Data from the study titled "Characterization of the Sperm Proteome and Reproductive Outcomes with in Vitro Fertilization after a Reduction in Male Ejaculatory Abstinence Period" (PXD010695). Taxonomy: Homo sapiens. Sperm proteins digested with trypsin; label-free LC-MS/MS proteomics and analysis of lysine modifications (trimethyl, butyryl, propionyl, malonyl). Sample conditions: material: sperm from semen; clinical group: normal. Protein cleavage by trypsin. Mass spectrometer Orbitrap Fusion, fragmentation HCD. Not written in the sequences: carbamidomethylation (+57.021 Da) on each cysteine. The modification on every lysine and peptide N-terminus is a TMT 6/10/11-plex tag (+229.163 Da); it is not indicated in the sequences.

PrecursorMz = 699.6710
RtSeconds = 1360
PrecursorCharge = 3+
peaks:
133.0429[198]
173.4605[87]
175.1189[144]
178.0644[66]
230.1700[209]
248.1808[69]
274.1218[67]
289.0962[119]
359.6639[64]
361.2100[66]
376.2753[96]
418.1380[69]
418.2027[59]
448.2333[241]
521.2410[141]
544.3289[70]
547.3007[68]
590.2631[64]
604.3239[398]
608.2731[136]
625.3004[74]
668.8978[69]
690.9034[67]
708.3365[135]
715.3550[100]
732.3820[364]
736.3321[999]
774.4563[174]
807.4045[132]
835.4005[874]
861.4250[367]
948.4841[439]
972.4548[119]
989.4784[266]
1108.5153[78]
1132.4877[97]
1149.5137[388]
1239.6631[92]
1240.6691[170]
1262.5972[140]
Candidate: MCSQVLCQEQGVCIR, 99%
Modifications: only the fixed ones
Calculated mass: 2095.9838 Da
Bond coverage: 13 of 14
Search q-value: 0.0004
From protein: Hyaluronidase PH-20 (SPAM1, P38567)
Residues: 375-389
Protein's organism: Homo sapiens
Observed mass: 2095.991 Da
Order not fixed by the main ion series: C13-I14
Peak labels: 133.04: imm(C(cam)) | 175.12: y1+ | 230.17: intact tag | 274.12: internal-LC | 289.10: internal-CQ | 361.21: b1+ | 418.14: internal-CQE | 448.23: y3+ | 521.24: b2+ | 547.30: y4+ | 590.26: b3-H2O+ | 604.32: y5+ | 608.27: b3+ | 708.34: a4+ | 715.36: y6-NH3+ | 732.38: y6+ | 736.33: b4+ | 807.40: a5+ | 835.40: b5+ | 861.43: y7+ | 948.48: b6+ | 972.45: y8-NH3+ | 989.48: y8+ | 1108.52: b7+ | 1132.49: y9-NH3+ | 1149.51: y9+ | 1262.60: y10+